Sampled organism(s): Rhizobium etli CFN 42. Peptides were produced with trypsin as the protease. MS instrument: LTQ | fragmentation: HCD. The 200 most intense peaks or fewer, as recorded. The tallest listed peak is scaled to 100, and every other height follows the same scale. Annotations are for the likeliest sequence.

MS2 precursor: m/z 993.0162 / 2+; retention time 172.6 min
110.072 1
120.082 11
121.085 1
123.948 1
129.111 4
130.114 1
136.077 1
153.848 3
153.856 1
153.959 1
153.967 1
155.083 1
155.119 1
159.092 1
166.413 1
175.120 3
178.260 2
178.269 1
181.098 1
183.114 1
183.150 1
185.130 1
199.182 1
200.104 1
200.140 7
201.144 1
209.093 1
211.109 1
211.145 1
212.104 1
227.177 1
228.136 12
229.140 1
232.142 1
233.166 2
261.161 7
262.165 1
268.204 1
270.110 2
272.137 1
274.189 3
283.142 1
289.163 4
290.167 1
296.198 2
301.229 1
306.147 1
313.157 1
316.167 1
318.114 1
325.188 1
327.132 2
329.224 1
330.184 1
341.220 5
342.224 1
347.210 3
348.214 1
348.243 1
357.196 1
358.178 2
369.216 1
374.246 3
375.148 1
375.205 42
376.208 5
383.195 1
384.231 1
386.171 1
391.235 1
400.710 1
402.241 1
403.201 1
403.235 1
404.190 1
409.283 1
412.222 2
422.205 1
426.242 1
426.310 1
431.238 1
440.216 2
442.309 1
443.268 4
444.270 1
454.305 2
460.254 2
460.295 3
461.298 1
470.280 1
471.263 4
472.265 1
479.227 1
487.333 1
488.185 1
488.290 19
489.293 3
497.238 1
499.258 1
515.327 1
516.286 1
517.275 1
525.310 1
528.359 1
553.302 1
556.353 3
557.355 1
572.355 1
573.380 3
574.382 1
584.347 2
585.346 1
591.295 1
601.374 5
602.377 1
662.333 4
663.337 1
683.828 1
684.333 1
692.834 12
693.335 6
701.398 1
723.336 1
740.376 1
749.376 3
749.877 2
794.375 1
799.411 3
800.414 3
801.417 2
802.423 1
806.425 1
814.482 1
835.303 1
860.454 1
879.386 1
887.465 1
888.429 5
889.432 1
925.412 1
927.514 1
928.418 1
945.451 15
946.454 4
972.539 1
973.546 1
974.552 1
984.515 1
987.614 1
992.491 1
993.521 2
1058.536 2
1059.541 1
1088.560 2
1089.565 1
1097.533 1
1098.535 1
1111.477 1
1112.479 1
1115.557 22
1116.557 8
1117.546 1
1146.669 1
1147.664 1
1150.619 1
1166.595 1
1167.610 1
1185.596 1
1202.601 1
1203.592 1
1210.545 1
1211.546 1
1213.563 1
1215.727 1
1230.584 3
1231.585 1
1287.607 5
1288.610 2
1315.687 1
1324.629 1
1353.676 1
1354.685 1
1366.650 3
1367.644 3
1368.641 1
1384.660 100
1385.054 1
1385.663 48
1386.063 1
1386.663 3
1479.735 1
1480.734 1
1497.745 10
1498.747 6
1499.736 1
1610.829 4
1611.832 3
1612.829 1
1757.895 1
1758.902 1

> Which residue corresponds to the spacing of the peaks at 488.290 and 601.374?
Delta = 113.084; match: leucine or isoleucine (L/I) (residue mass 113.084).

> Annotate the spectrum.
- y(1) +R, 175.120
- y(2) +V, 274.189
- y(3) +E, 403.235
- y(4) +G, 460.254
- y(5) +M, 591.295
- y(6) +A, 662.333
- y(8) +PE, 888.429
- y(9) +G, 945.451
- y(10) +I, 1058.536
- y(11) +G, 1115.557
- y(12) +D, 1230.584
- y(13) +G, 1287.607
- y(14) +P, 1384.660
- y(14) 2+, 692.834
- y(15) +L, 1497.745
- y(15) 2+, 749.376
- y(16) +L, 1610.829
- y(17) +F, 1757.895
- b(2) +NL, 228.136
- b(3) +F, 375.205
- b(4) +L, 488.290
- b(5) +L, 601.374
- y(9)-NH3, 928.418
- y(11)-NH3, 1098.535
- y(12)-NH3, 1213.563
- y(14)-H2O, 1366.650
- y(14)-H2O 2+, 683.828
- y(15)-H2O, 1479.735
- y(15)-H2O 2+, 740.376
- b(2)-NH3, 211.109
- b(3)-H2O, 357.196
- b(3)-NH3, 358.178
- b(4)-H2O, 470.280
- b(4)-NH3, 471.263
- b(5)-NH3, 584.347
- a(2), 200.140
- a(3), 347.210
- a(4), 460.295
- a(5), 573.380
- internal-PG, 155.083
- internal-LP-CO, 183.150
- internal-LL-CO, 199.182
- internal-LP, 211.145
- internal-LL, 227.177
- internal-LF-CO, 233.166
- internal-LF, 261.161
- internal-PGD, 270.110
- internal-MGE, 318.114
- internal-GIGP, 325.188
- internal-PGDG, 327.132
- internal-LFL, 374.246
- internal-LPGD, 383.195
- internal-PGDGI, 440.216
- internal-LFLL, 487.333
- internal-PGDGIG, 497.238
- Imm-F, 120.082
- Imm-F 13C, 121.085
- a(2) 13C, 201.144
- b(2) 13C, 229.140
- internal-LF 13C, 262.165
- a(3) 13C, 348.214
- b(3) 13C, 376.208
- a(4) 13C, 461.298
- b(4)-NH3 13C, 472.265
- b(4) 13C, 489.293
- a(5) 13C, 574.382
- b(5)-NH3 13C, 585.346
- b(5) 13C, 602.377
- y(6) 13C, 663.337
- y(14)-H2O 2+ 13C, 684.333
- y(14) 2+ 13C, 693.335
- y(15) 2+ 13C, 749.877
- y(8) 13C, 889.432
- y(9) 13C, 946.454
- y(10) 13C, 1059.541
- y(11) 13C, 1116.557
- y(12) 13C, 1231.585
- y(13) 13C, 1288.610
- y(14)-H2O 13C, 1367.644
- y(14)-H2O 13C2, 1368.641
- y(14) 13C, 1385.663
- y(14) 13C2, 1386.663
- y(15)-H2O 13C, 1480.734
- y(15) 13C, 1498.747
- y(16) 13C, 1611.832
- y(16) 13C2, 1612.829
- y(17) 13C, 1758.902

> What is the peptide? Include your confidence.
#1 NLFLLPGDGIGPEAMGEVR | firm

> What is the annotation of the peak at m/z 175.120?
m/z 175.120 represents y(1), namely the last residue (R), charge 1+.

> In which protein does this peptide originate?
3-isopropylmalate dehydrogenase (leuB, Q2K2V0), residues 5 to 23.

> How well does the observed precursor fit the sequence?
m/z (calc) = 993.0117; error = +4.6 ppm.

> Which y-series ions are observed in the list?
y1, y2, y3, y4, y5, y6, y8, y9, y10, y11, y12, y13, y14, y15, y16 and y17.